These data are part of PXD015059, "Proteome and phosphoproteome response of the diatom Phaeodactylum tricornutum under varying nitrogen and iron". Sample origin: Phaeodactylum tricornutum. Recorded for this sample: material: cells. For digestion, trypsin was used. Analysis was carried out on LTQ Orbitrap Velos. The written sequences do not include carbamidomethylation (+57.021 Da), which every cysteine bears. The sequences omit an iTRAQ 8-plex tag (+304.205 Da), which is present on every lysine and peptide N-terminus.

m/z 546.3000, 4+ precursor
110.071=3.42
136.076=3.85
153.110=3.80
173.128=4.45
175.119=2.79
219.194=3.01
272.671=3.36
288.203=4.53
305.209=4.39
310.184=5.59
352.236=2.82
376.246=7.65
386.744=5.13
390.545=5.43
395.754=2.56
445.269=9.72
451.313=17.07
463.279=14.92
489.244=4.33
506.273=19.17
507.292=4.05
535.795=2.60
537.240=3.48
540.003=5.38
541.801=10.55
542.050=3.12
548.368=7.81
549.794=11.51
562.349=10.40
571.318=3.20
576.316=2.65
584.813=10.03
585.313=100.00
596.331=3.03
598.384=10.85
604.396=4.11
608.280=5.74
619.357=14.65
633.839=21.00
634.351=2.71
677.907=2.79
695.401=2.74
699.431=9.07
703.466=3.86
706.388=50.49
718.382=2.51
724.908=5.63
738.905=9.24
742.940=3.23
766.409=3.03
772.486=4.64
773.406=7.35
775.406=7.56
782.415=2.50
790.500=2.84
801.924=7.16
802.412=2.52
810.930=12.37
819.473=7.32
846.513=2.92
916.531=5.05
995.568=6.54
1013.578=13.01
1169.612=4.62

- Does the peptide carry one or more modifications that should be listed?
  Yes, record dioxidation on W15.

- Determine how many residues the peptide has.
  17 residues in total.

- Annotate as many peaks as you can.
  y(1) = 175.119, y(2) = 288.203, y(3) = 506.273, y(4) = 619.357, y(4)^2 = 310.184, y(5) = 706.388, y(6) = 819.473, y(7) = 916.531, y(8) = 1013.578, y(8)^2 = 507.292, y(12)^2 = 718.382, y(13)^2 = 775.406, y(14)^2 = 810.930, b(1) = 376.246, b(2) = 463.279, b(3) = 562.349, b(6) = 846.513, b(8)^2 = 549.794, b(9) = 1169.612, b(9)^2 = 585.313, b(10)^2 = 633.839, b(12)^2 = 738.905, b(13)^2 = 782.415, y(3)-NH3 = 489.244, y(8)-H2O = 995.568, y(13)-H2O^2 = 766.409, y(14)-H2O^2 = 801.924, y(14)-NH3^2 = 802.412, b(2)-H2O = 445.269, b(9)-H2O^2 = 576.316, b(13)-H2O^2 = 773.406, parent-H2O^4 = 541.801, parent-NH3^4 = 542.050, imm. H = 110.071

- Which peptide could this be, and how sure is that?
  * ASVANVDHAPPLSIW(diox)LR	fairly high, 90%

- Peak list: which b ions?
  b1, b2, b3, b6, b8, b9, b10, b12 and b13.